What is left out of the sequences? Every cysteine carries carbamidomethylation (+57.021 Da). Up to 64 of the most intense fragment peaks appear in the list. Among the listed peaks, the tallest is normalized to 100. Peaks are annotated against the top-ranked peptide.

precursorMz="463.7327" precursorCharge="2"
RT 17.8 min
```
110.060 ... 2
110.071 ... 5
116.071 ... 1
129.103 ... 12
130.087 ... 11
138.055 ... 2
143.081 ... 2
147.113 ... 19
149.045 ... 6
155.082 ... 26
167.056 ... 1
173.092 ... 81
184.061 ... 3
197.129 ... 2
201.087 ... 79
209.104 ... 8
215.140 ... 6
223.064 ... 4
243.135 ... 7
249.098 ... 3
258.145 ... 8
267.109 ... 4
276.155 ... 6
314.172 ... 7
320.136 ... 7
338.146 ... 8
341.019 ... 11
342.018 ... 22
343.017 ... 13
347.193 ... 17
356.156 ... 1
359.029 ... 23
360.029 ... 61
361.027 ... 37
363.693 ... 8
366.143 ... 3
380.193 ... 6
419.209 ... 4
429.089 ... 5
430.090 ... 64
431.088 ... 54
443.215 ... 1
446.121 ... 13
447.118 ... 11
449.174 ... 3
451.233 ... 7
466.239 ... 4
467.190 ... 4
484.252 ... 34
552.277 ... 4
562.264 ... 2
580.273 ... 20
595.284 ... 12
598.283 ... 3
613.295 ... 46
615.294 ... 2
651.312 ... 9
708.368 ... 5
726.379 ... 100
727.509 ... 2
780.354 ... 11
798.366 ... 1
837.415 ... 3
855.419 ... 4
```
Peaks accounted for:
y6 726.379
a2 173.092
b2 201.087
y5 613.295
y4 484.252
b5 580.273
y1 147.113
y3 347.193
y1-18 129.103
y5-18 595.284
y1-17 130.087
b7 780.354
b6 651.312
int EHA 338.146
y6^2 363.693
int HA 209.104
y2-18 258.145
b3 314.172
int EHA-18 320.136
int EI 243.135
int IEHA 451.233
y2 276.155
int EI-28 215.140
int IEH 380.193
H immonium 110.071
y6-18 708.368
y7-18^2 419.209
int EH 267.109
y4-18 466.239
a5 552.277
y7 855.419
int EHAE 467.190
int EH-18 249.098
y7-18 837.415
b5-18 562.264
b4 443.215
Best match: AEIEHAEK
Conf.: 0.99
PTMs: none | Molecular formula: C39H63N11O15 | Calculated mass: 925.4505 Da | Precursor mass error: +0.4 ppm | Bonds covered: 7 of 7 | Observed mass: 925.451 Da

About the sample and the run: The sample was prepared from Homo sapiens. Fragmentation used: HCD.